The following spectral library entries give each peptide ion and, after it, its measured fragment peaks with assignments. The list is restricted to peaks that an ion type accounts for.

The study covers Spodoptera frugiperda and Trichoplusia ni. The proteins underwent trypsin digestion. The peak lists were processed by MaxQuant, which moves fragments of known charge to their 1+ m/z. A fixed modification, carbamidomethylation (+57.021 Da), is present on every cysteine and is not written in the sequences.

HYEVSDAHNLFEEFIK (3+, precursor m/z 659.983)
120.081(66.9) "imm. F";
129.102(12.5) "y1-H2O";
130.087(13.5) "y1-NH3";
136.076(17.0) "imm. Y";
147.113(27.7) "y1";
260.197(18.0) "y2";
273.134(61.2) "a2";
293.115(15.3) "internal YE";
301.130(60.9) "b2";
407.270(14.9) "y3";
731.301(21.9) "b6";
777.829(16.7) "b13-NH3²⁺";
786.344(59.2) "b13²⁺";
802.335(42.6) "b7";
1039.553(54.0) "y8";
1053.441(100.0) "b9"
Confidence: high, 99%